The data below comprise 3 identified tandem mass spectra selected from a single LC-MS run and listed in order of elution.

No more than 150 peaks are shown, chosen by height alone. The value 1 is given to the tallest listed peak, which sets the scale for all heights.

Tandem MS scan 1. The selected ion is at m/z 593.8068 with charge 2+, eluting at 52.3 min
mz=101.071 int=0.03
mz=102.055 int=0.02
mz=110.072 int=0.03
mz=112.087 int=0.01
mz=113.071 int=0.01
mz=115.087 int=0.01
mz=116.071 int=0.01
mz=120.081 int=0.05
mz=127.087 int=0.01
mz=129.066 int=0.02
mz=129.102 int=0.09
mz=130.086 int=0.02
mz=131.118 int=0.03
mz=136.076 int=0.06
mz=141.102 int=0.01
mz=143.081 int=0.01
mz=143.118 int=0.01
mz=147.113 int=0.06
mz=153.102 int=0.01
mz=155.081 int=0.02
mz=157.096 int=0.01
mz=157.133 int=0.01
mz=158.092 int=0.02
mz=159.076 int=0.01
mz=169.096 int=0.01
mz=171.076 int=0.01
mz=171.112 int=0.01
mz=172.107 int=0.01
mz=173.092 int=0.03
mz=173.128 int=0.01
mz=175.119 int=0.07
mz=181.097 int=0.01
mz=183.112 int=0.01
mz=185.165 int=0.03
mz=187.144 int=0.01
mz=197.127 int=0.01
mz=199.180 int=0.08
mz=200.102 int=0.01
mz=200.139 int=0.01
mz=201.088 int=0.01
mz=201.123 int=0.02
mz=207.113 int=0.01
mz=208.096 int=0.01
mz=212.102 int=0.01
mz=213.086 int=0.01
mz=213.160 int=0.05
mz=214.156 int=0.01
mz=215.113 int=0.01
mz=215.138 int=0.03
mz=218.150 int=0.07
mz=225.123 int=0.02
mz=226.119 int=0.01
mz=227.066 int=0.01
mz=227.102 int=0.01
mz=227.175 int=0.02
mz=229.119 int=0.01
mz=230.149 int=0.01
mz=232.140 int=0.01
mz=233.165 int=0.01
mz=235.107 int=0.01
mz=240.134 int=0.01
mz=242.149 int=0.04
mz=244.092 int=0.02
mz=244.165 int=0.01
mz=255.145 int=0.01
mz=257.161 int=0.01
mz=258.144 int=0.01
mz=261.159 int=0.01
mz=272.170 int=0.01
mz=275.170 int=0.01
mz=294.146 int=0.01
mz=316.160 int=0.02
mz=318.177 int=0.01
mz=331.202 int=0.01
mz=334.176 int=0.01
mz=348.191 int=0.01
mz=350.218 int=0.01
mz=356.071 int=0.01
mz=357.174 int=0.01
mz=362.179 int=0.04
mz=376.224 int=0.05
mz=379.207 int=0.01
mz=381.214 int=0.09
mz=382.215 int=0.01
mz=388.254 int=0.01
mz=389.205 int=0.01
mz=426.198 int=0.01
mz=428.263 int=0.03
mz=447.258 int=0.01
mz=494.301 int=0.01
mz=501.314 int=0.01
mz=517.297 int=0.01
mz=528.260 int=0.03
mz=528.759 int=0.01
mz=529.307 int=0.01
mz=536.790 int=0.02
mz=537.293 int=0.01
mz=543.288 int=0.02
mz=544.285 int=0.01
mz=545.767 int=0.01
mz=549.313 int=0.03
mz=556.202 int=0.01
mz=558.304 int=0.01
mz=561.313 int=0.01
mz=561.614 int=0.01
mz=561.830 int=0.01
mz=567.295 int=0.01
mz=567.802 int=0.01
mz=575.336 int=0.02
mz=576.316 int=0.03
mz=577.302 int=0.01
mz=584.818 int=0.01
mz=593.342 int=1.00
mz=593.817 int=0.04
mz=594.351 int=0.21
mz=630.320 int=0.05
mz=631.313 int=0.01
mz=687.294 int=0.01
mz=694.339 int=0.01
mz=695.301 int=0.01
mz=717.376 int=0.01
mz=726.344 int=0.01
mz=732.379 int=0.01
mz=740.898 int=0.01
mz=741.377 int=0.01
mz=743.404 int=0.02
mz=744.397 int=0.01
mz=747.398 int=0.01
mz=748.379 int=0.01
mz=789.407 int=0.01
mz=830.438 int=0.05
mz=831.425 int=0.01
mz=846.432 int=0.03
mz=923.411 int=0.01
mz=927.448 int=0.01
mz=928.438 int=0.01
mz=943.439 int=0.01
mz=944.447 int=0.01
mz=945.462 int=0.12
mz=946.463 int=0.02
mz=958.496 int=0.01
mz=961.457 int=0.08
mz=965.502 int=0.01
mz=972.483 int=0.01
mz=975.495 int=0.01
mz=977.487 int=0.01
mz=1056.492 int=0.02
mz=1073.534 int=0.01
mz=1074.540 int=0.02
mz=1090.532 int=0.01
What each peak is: Imm-Q 101.071; Imm-R-NH3 112.087; y1-NH3 158.092; y1 175.119; a2 214.156; b2-NH3 225.123; b2 242.149; y2-NH3 255.145; y2 272.170; b3 357.174; b4-H2O 426.198; y3 428.263; y9-H2O²⁺ 528.260; y9-H2O²⁺ M+1 528.759; y4 543.288; y5 630.320; y6 743.404; y7 830.438; y8-H2O 927.448; y8-NH3 928.438; y8 945.462; y8 M+1 946.463; y9-NH3 1056.492
Top candidate: IQDSLSDK[Formyl]PR (confidence 0.90)
Modified residues: formylation on K8
Elemental formula: C49H83N15O19
Calculated monoisotopic mass: 1185.5990 Da
Mass error: +0.1 ppm
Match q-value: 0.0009
Residues the ladder does not order: I1-Q2

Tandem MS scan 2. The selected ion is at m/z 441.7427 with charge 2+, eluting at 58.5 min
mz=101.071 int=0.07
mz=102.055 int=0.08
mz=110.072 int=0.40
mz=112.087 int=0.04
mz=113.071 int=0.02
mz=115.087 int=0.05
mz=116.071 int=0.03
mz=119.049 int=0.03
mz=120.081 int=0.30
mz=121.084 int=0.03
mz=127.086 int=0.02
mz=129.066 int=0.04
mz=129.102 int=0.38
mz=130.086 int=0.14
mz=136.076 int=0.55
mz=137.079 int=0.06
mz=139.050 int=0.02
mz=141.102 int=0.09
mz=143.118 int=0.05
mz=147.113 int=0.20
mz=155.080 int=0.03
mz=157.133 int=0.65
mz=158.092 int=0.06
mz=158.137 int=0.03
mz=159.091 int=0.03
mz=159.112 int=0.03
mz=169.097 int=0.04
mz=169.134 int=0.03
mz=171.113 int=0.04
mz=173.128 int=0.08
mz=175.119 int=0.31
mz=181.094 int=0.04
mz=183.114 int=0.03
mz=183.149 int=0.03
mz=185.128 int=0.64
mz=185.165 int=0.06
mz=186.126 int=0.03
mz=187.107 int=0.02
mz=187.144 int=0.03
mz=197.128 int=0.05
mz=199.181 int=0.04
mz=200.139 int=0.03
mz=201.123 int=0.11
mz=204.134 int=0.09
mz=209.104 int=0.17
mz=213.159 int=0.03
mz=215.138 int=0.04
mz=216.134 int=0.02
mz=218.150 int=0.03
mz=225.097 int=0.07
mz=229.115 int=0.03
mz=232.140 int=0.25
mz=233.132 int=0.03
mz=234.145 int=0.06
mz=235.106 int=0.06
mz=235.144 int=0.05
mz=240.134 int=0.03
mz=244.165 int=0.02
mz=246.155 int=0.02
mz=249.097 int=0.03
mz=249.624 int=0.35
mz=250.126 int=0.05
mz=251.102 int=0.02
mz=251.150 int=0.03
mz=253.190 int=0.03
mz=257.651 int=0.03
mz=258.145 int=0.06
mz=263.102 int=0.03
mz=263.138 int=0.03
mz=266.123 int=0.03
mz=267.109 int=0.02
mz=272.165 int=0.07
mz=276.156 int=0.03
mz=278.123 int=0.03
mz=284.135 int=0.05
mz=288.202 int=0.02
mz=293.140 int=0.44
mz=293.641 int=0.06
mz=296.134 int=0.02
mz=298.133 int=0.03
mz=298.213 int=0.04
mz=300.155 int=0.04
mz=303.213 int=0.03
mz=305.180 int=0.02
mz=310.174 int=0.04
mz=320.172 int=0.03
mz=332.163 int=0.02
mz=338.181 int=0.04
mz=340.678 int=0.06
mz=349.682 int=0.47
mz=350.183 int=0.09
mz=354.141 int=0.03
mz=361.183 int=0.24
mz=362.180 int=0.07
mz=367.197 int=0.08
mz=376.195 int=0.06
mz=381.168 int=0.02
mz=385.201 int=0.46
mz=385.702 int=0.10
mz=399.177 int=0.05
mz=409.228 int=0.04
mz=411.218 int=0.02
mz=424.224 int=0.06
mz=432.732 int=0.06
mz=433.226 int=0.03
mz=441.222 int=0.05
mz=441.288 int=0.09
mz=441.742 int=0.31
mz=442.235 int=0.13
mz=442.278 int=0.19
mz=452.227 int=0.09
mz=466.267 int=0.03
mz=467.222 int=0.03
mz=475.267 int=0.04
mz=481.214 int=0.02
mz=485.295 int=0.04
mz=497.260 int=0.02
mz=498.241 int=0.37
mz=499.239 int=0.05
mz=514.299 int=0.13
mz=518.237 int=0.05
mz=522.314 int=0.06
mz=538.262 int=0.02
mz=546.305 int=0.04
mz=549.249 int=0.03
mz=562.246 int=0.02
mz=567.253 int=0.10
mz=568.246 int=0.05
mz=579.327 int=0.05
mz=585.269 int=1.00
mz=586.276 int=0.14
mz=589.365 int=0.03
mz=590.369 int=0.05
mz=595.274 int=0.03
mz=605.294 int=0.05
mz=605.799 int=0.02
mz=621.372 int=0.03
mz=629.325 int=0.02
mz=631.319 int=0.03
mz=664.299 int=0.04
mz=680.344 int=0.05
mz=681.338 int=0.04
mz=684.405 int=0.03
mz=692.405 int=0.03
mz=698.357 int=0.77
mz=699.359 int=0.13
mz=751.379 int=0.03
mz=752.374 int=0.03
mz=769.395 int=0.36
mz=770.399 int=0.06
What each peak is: Imm-E 102.055; Imm-H 110.072; Imm-R-NH3 112.087; a2 157.133; y1-NH3 158.092; a2 M+1 158.137; LS-CO internal 173.128; y1 175.119; LS-H2O internal 183.114; b2 185.128; LS internal 201.123; SH internal 225.097; y2 232.140; HE-H2O internal 249.097; y4²⁺ 249.624; y4²⁺ M+1 250.126; HE internal 267.109; y5-H2O²⁺ 284.135; y5²⁺ 293.140; y5²⁺ M+1 293.641; b3 298.213; LSH-H2O internal 320.172; LSH internal 338.181; y6-H2O²⁺ 340.678; y6²⁺ 349.682; y6²⁺ M+1 350.183; SHE internal 354.141; y3 361.183; y7-H2O²⁺ 376.195; y7²⁺ 385.201; y7²⁺ M+1 385.702; p-NH3²⁺ 433.226; p²⁺ 441.742; LSHE internal 467.222; y4-NH3 481.214; y4 498.241; y5-NH3 568.246; y5 585.269; y5 M+1 586.276; y6-H2O 680.344; y6-NH3 681.338; y6 698.357; y6 M+1 699.359; y7-H2O 751.379; y7 769.395; y7 M+1 770.399
Top candidate: LALSHEGR (confidence 0.99)
Modified residues: none
Elemental formula: C37H63N13O12
Calculated monoisotopic mass: 881.4719 Da
Mass error: -1.2 ppm
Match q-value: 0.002
Residues the ladder does not order: none

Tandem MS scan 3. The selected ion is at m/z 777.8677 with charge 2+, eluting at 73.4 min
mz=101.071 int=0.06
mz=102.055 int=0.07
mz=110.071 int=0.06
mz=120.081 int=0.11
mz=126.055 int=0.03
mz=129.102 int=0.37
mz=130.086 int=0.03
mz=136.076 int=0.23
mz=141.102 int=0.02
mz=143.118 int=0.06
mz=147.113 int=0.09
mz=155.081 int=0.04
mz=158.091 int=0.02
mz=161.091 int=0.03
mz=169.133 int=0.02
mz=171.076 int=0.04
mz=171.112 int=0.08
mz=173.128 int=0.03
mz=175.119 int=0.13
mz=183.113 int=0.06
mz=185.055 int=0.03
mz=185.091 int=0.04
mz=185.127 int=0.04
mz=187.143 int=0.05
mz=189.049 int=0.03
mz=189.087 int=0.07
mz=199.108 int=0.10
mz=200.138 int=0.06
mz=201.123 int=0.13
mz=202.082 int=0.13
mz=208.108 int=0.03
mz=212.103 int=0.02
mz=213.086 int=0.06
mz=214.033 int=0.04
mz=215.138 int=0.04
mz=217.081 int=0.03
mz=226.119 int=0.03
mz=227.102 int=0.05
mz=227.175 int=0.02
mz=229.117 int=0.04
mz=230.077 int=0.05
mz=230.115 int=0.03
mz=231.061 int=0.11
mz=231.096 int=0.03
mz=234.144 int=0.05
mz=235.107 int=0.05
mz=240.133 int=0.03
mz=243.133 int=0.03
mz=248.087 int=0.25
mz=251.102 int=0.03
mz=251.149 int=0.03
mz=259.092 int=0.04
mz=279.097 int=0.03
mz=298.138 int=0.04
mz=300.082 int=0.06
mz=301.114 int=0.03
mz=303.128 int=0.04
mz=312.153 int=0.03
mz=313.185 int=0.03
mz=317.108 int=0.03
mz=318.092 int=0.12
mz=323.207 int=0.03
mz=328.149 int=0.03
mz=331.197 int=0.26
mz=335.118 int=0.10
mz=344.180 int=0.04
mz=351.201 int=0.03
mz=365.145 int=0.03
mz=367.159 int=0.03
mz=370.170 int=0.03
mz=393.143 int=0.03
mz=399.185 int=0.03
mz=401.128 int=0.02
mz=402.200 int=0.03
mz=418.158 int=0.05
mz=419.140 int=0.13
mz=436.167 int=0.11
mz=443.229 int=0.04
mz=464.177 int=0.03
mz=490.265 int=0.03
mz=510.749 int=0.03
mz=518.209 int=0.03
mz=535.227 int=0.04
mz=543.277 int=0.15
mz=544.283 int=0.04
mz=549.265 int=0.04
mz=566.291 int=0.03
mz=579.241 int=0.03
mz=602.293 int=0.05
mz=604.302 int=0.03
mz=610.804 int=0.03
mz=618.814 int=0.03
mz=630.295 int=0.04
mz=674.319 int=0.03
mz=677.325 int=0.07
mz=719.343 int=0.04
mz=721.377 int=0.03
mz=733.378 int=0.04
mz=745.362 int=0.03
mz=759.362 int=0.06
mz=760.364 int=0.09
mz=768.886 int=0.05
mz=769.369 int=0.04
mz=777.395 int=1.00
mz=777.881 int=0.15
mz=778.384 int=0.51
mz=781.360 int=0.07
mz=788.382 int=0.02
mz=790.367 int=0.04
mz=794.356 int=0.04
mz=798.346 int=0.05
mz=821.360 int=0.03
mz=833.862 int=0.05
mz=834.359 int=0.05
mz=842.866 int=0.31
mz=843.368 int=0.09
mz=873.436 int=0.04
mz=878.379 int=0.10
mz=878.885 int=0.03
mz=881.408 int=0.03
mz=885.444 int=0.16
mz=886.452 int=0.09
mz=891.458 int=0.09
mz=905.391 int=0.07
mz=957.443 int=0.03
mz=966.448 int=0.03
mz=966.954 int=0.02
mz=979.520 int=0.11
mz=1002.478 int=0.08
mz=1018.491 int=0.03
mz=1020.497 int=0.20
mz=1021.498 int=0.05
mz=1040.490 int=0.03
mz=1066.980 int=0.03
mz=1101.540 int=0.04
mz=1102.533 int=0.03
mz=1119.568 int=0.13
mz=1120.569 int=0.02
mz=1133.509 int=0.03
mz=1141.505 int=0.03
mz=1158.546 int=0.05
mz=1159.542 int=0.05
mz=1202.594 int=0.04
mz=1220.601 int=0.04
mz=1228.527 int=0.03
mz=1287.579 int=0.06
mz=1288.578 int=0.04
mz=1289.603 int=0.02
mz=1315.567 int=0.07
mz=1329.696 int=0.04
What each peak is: Imm-Q 101.071; Imm-E 102.055; Imm-F 120.081; b2-NH3 183.113; b2 200.138; y2-H2O 230.077; y2-NH3 231.061; y2 248.087; TSN internal 303.128; y3-H2O 317.108; y3-NH3 318.092; y3 335.118; TLE internal 344.180; b4 402.200; y4-H2O 418.158; y4-NH3 419.140; y4 436.167; FQTL internal 490.265; b9²⁺ 510.749; y5-NH3 518.209; y5 535.227; b5 549.265; b11-NH3²⁺ 602.293; b11²⁺ 610.804; b6 677.325; y7-H2O 759.362; b7-H2O 760.364; b8-H2O 873.436; b8 891.458; b9-H2O 1002.478; b9 1020.497; b9 M+1 1021.498; b10-H2O 1101.540; b10 1119.568; b10 M+1 1120.569; b11-H2O 1202.594; b11 1220.601
Top candidate: AKSDFQTLEVTSND (confidence 0.99)
Modified residues: none
Elemental formula: C65H103N17O27
Calculated monoisotopic mass: 1553.7209 Da
Mass error: -0.1 ppm
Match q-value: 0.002
Residues the ladder does not order: A1-K2, S3-D4, T7-L8, N13-D14

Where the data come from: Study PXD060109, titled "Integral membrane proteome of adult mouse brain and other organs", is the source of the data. Sample: Mus musculus. The sample: genotype: wild type; material: lung; extract: integral membrane fraction (carbonate-extracted); time: adult. Proteolytic enzyme: trypsin.